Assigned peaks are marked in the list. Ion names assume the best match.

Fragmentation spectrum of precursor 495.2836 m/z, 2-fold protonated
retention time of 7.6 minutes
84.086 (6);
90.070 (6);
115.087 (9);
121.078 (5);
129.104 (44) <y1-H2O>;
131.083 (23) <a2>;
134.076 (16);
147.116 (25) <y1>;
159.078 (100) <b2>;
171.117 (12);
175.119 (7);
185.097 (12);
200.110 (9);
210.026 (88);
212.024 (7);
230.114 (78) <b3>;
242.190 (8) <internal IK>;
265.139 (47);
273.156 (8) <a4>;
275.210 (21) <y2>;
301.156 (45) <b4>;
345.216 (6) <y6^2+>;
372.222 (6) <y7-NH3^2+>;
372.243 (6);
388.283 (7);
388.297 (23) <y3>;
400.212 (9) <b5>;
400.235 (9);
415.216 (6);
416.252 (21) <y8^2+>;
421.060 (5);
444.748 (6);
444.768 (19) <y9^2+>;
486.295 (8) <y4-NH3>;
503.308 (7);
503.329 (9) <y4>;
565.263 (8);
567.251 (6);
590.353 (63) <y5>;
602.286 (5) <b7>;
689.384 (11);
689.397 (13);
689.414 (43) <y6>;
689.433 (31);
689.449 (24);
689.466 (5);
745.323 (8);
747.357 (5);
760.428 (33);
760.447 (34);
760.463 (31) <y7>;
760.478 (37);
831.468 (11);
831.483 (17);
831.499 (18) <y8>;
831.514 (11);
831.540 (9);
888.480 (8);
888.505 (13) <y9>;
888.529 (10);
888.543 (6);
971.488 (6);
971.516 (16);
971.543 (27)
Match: TGAAVSDIKK
Probability: 99%
Mods: none | Error: -2.7 ppm | Backbone bonds with an ion: 9 of 9 | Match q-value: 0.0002 | Species: Streptomyces globisporus | Precursor neutral mass: 988.553 Da

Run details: Sample source (organism): Streptomyces globisporus. Cleavage enzyme: trypsin. Spectra from TripleTOF 5600.